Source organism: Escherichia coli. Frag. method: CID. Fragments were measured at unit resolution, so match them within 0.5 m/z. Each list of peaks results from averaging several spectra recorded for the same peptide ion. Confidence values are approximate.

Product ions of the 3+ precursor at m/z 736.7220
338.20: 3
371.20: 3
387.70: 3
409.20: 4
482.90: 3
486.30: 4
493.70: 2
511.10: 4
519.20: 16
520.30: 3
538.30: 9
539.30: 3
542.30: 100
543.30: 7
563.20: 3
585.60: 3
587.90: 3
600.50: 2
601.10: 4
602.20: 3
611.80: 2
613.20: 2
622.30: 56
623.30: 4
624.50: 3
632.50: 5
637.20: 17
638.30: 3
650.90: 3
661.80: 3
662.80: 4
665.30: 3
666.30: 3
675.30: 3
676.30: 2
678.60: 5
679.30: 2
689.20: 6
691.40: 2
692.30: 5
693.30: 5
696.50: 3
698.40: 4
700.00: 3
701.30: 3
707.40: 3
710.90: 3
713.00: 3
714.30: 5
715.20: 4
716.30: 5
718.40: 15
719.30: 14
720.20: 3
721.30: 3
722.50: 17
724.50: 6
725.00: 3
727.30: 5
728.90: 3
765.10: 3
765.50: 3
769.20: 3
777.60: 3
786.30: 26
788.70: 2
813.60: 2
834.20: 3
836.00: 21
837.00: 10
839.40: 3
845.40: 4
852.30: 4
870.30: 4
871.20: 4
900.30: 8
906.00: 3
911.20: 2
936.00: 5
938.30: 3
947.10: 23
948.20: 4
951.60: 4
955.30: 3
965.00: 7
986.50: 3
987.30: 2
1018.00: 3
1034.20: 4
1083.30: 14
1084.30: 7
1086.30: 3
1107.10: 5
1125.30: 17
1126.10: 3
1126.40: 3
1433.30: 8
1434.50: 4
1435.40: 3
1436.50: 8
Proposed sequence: Q[-17.0265]LLAEVQSIC[+57.0215]PPGVTIMNVR
Reliability: 0.99
Molecular formula: C96H162N26O29S2
Matched intensity: 49%
Bond coverage: 10 of 19
Source protein: UTP--glucose-1-phosphate uridylyltransferase (galF, P0AAB6)
Protein's organism: Escherichia coli
Stretches of unproven order: Q1-L3, P12-I16, M17-R20
Fragment annotation: 542.30 = y10²⁺, 622.30 = y11²⁺, 786.30 = y14²⁺, 836.00 = y15²⁺, 637.20 = b6, 1125.30 = b10, 722.50 = y13²⁺, 519.20 = y4, 1083.30 = y10, 538.30 = b5, 1084.30 = y10 iso1, 409.20 = b4, 852.30 = b8, 986.50 = y9, 520.30 = y4 iso1, 638.30 = b6 iso1, 539.30 = b5 iso1, 338.20 = b3